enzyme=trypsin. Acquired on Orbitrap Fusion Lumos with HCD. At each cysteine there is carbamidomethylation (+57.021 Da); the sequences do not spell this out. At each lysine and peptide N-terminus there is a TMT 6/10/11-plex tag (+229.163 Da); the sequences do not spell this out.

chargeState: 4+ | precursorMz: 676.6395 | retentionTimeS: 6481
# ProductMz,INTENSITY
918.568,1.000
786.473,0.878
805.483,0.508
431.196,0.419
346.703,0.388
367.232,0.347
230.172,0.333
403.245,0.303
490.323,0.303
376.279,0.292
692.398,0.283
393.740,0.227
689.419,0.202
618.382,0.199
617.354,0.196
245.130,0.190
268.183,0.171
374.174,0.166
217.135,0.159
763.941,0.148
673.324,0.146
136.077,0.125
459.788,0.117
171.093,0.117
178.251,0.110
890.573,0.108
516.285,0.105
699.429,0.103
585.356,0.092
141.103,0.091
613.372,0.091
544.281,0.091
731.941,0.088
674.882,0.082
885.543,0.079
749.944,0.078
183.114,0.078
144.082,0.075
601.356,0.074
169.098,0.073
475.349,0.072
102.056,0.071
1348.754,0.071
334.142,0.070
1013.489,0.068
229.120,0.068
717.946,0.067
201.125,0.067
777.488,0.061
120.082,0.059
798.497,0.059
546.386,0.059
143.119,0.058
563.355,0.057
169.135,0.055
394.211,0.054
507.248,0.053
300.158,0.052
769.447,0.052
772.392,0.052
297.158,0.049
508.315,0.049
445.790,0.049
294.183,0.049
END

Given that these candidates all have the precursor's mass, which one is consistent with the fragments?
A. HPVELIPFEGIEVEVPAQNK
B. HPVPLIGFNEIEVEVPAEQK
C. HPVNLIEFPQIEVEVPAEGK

A, peptide HPVELIPFEGIEVEVPAQNK. Matches among the b and y ions: 18 for A, 3 for B and 3 for C.

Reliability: 0.99
Peak labels:
  376.279 y(1)
  490.323 y(2)
  618.382 y(3)
  689.419 y(4)
  786.473 y(5)
  393.740 y(5)++
  885.543 y(6)
  367.232 b(1)
  563.355 b(3)
  692.398 b(4)
  346.703 b(4)++
  805.483 b(5)
  403.245 b(5)++
  918.568 b(6)
  459.788 b(6)++
  508.315 b(7)++
  1348.754 b(10)
  674.882 b(10)++
  601.356 y(3)-NH3
  769.447 y(5)-NH3
  777.488 a(5)
  890.573 a(6)
  141.103 internal-PA-CO
  169.098 internal-PA
  201.125 internal-VE-CO
  217.135 internal-PF-CO
  229.120 internal-VE
  245.130 internal-PF
  297.158 internal-PAQ
  300.158 internal-EGI
  334.142 internal-FEG
  374.174 internal-PFE
  431.196 internal-PFEG
  544.281 internal-PFEGI
  673.324 internal-PFEGIE
  102.056 E immonium
  120.082 F immonium
  230.172 cleaved tag